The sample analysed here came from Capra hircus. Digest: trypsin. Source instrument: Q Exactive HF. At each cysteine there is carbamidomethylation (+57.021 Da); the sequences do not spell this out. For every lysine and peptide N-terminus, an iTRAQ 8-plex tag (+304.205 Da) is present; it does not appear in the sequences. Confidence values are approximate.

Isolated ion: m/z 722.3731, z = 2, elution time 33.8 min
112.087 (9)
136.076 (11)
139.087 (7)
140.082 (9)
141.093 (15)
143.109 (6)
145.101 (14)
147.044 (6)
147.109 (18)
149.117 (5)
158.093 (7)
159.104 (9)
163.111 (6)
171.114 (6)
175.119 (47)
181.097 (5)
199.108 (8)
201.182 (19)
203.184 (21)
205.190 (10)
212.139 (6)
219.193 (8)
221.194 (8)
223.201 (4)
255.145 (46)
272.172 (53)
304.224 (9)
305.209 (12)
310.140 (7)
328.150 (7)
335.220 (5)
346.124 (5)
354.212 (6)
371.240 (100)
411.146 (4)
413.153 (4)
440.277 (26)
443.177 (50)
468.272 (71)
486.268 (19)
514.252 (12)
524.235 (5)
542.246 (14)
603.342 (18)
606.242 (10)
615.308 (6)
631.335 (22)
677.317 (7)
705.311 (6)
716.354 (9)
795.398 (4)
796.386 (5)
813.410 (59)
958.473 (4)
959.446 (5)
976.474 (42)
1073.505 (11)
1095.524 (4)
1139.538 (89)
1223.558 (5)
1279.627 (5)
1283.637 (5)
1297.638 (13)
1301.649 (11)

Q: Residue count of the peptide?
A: The peptide is 9 residues long.

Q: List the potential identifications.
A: YYPTEDVPR 0.99

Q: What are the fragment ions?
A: y3 371.240, b1 468.272, y7 813.410, y2 272.172, PTED internal 443.177, y1 175.119, y2-NH3 255.145, y8 976.474, a1 440.277, b2 631.335, y4 486.268, a2 603.342, PTEDV internal 542.246, b6 1073.505, imm. Y 136.076, imm. R-NH3 112.087, y6 716.354, PT internal 199.108, PTE-H2O internal 310.140, PTE internal 328.150, y1-NH3 158.093, y5 615.308, PT-CO internal 171.114, y3-NH3 354.212, y8-NH3 959.446, PT-H2O internal 181.097, TED internal 346.124, y7-NH3 796.386, y7-H2O 795.398, b5 958.473

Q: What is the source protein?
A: 60S ribosomal protein L6 (RPL6, A0A452EP46), residues 114 to 122 (other genes whose proteins hold it: 2).

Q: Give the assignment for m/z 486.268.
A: m/z 486.268 is y4: the last 4 residues (DVPR), charge 1+.

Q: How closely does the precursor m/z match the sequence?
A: The error is -2.2 ppm relative to the theoretical m/z of 722.3747.

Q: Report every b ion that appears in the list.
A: b1, b2, b5 and b6.